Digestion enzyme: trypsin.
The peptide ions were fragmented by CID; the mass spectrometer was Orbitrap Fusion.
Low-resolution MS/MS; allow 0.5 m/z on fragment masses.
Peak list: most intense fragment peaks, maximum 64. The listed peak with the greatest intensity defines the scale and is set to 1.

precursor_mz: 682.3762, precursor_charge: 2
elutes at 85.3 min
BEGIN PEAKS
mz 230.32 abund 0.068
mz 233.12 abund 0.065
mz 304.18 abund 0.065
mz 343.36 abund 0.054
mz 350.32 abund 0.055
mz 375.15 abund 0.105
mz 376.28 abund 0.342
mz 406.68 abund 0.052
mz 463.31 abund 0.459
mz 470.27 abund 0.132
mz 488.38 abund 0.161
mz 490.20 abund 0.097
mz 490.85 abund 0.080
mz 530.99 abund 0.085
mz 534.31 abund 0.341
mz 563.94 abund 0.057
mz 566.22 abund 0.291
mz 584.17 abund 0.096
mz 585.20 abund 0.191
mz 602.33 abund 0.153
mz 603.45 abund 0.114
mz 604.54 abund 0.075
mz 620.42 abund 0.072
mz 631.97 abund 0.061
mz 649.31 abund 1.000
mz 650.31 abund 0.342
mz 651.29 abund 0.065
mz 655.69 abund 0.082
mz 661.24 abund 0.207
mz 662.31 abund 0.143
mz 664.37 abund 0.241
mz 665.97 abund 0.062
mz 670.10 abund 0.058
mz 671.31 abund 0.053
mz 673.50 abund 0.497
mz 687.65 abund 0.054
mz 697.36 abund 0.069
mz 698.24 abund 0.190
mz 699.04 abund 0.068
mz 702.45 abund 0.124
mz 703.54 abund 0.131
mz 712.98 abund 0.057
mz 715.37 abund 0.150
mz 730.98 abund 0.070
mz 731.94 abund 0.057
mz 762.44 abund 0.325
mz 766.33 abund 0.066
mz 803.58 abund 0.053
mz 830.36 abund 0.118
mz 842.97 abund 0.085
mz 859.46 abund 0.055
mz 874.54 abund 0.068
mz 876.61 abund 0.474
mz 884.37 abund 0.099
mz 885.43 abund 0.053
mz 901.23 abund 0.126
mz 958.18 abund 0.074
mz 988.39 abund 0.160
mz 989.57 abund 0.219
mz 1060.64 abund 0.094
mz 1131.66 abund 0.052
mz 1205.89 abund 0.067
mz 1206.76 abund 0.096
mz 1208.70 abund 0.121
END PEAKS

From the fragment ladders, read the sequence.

From precursor m/z 682.3762 and charge 2+, the neutral mass comes to 1362.738 Da.

y series, reading in from the C-terminus, initial value water plus a proton (19.018):
y1 376.28: +357.26 = K(+229.16)
y2 463.31: +87.03 = S
y3 534.31: +71.00 = A
y4 649.31: +115.00 = D
y5 762.44: +113.13 = L/I
y6 876.61: +114.17 = N
y7 989.57: +112.96 = L/I
y8 1060.64: +71.07 = A
y9 1131.66: +71.02 = A
Final y -> MH+: 232.09 = a gap that fits M + T (order open)

b fragments, read from the N-terminus, starting with one proton (1.007):
b2 233.12: +232.11 = a gap that fits M + T (order open)
b3 304.18: +71.06 = A
b4 375.15: +70.97 = A
b5 488.38: +113.23 = L/I
b6 602.33: +113.95 = N
b7 715.37: +113.04 = L/I
b8 830.36: +114.99 = D
b10 988.39: +158.03 = a gap that fits A + S, or G + T (order open)
Step from the last b ion to MH+ less water: 357.34 = K(+229.16)

These steps get as far as <232.11>AALNLDASK(tmt), leaving the gaps open. Each L may be isoleucine.

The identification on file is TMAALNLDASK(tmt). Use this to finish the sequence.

Gap 232.11 -> TM (232.088)
The whole peptide comes to 1362.738 Da, against 1362.738 measured.

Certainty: 0.99
Ion assignments: y1 +K(tmt) 376.28 | y2 +S 463.31 | y3 +A 534.31 | y4 +D 649.31 | y5 +L 762.44 | y6 +N 876.61 | y7 +L 989.57 | y8 +A 1060.64 | y8^2 530.99 | y9 +A 1131.66 | y10^2 +M 631.97 | b2 +TM 233.12 | b3 +A 304.18 | b4 +A 375.15 | b5 +L 488.38 | b6 +N 602.33 | b7 +L 715.37 | b8 +D 830.36 | b10 +AS 988.39 | y6-NH3 859.46 | b5-H2O 470.27 | b6-NH3 585.20 | b7-H2O 697.36 | b9-NH3 884.37 | parent-H2O^2 673.50 | y4 M+1 650.31 | b9-NH3 M+1 885.43